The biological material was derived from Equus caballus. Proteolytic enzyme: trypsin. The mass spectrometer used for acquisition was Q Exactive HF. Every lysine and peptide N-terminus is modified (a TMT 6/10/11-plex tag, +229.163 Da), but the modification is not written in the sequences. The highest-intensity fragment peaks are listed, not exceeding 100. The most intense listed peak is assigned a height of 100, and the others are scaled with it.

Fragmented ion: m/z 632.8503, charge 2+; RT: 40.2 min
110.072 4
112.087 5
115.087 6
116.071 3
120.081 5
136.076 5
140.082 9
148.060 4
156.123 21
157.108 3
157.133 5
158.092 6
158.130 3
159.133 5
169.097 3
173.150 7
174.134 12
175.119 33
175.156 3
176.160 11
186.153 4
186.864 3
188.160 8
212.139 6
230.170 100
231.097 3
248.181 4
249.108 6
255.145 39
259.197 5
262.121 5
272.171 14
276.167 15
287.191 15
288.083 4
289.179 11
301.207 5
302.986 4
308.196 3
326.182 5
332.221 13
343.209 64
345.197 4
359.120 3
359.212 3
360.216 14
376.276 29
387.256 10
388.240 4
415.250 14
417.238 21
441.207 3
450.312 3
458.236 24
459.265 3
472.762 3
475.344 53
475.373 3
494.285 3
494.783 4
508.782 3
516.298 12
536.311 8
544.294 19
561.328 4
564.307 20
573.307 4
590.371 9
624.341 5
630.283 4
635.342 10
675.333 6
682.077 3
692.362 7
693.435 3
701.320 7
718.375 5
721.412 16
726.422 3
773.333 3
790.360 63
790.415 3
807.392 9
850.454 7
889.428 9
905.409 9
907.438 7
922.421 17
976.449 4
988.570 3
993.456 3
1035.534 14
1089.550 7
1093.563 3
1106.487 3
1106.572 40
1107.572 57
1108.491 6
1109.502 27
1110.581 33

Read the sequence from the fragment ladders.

The uncharged mass of the precursor at m/z 632.8503 (2+) is 1263.686 Da.

For the y series, read from the C-terminus and start from water plus a proton (19.018):
y1 376.276: +357.258 = K(+229.16)
y2 475.344: +99.068 = V
y3 590.371: +115.027 = D
y4 721.412: +131.041 = M
y5 850.454: +129.042 = E
Step from the final y ion to the whole peptide (MH+): 414.24 = a gap consistent with A + N, or G + Q, after taking off the terminal +229.16

The b ions, taken from the N-terminus, build up from a proton (1.007):
b1 287.191: +286.184 = G with the terminal +229.16
b2 415.250: +128.059 = Q
b3 544.294: +129.044 = E
b4 675.333: +131.039 = M
b5 790.360: +115.027 = D
b6 889.428: +99.068 = V
Beyond the last b ion, up to the whole peptide (MH+, less water): 357.25 = K(+229.16)

The spectrum is assigned to GQEMDVK, calculated mass 1263.690 Da.

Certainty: very strong
Fragment matches: y1 +K (376.276), y2 +V (475.344), y3 +D (590.371), y4 +M (721.412), y5 +E (850.454), b1 +G (287.191), b2 +Q (415.250), b3 +E (544.294), b4 +M (675.333), b5 +D (790.360), b6 +V (889.428), b5-NH3 (773.333), a1 (259.197), a2 (387.256), a3 (516.298), parent-NH3++ (624.341), intact tag (230.170)